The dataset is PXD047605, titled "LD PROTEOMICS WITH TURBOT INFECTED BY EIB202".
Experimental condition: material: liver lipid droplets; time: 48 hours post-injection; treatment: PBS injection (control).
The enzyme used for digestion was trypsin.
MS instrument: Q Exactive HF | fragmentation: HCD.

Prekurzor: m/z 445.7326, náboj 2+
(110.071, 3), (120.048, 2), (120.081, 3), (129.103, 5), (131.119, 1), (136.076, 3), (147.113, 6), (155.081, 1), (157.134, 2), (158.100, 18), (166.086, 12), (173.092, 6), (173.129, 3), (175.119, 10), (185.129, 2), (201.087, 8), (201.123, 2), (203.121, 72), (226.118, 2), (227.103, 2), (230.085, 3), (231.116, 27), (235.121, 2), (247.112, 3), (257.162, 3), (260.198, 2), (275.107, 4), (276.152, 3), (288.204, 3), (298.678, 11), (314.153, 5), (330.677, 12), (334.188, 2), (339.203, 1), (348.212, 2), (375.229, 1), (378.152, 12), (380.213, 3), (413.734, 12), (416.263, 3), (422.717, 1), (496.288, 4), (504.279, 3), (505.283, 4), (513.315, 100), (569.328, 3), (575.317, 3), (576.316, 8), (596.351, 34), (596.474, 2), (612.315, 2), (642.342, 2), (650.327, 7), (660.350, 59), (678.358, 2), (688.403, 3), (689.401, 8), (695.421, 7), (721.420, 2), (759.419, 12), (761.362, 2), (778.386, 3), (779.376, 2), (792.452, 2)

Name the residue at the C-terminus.
Arginine, R.

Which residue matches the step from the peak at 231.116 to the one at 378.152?
A difference of 147.036 is observed; it matches methionine (M) with oxidation, residue mass 147.035.

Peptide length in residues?
Length: 7 residues.

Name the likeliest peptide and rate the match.
MVM[Oxidation]PQLR - 0.99

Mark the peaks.
513.315	y4
203.121	a2
660.350	y5
596.351	y5-CH4SO
231.116	b2
413.734	precursor-CH4SO 2+
759.419	y6
330.677	y5 2+
378.152	b3
298.678	y5-CH4SO 2+
175.119	y1
695.421	y6-CH4SO
314.153	b3-CH4SO
496.288	y4-NH3
288.204	y2
380.213	y6 2+
257.162	y4 2+
247.112	int(VM[Oxidation])
416.263	y3
348.212	y6-CH4SO 2+
226.118	int(PQ)
339.203	int(PQL)

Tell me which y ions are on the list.
y1, y2, y3, y4, y5 and y6.